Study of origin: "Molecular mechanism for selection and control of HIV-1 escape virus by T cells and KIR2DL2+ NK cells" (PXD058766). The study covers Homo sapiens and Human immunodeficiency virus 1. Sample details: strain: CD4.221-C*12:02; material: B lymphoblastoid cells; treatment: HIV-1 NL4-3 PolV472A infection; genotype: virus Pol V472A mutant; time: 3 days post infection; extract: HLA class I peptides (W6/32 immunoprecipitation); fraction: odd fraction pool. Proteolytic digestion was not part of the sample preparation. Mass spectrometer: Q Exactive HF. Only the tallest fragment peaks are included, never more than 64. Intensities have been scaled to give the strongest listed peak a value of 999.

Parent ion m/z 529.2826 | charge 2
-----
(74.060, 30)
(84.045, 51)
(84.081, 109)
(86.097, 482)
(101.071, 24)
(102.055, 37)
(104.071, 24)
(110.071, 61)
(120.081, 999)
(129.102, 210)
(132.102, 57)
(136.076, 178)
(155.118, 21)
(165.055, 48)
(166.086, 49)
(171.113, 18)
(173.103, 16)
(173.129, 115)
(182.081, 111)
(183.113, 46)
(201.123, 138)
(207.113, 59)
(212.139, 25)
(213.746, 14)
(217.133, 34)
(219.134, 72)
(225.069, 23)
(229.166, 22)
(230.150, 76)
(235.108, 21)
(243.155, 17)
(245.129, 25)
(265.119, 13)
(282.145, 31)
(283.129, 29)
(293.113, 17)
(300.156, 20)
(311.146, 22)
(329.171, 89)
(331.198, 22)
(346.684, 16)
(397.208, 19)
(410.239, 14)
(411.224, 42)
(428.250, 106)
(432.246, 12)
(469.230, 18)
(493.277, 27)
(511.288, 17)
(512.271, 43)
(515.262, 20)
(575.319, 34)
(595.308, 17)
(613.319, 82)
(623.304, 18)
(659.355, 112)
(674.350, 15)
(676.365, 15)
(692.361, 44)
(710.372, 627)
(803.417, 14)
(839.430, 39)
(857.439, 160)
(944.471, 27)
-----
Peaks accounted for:
| m/z | ion |
|---|---|
| 182.081 | y1 |
| 283.129 | y2 |
| 411.224 | y3 |
| 512.271 | y4 |
| 613.319 | y5 |
| 710.372 | y6 |
| 857.439 | y7 |
| 944.471 | y8 |
| 201.123 | b2 |
| 265.119 | y2-H2O |
| 595.308 | y5-H2O |
| 692.361 | y6-H2O |
| 346.684 | y6-H2O^2 |
| 839.430 | y7-H2O |
| 183.113 | b2-H2O |
| 173.129 | a2 |
| 207.113 | int(SF-CO) |
| 212.139 | int(TK-H2O) |
| 217.133 | int(FP-CO) |
| 230.150 | int(TK) |
| 235.108 | int(SF) |
| 245.129 | int(FP) |
| 282.145 | int(PTT-H2O) |
| 300.156 | int(PTT) |
| 331.198 | int(TTK) |
| 428.250 | int(PTTK) |
| 432.246 | int(TTKT) |
| 74.060 | immonium T |
| 84.081 | immonium K-NH3 |
| 86.097 | immonium L/I |
| 120.081 | immonium F |
| 136.076 | immonium Y |
Call: LSFPTTKTY
Confidence: 0.99
Mods: none
Molecular formula: C50H76N10O15
Monoisotopic mass: 1056.5492 Da
Explained intensity: 76%
Bonds covered: 8 of 8
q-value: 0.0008
Measured neutral mass: 1056.551 Da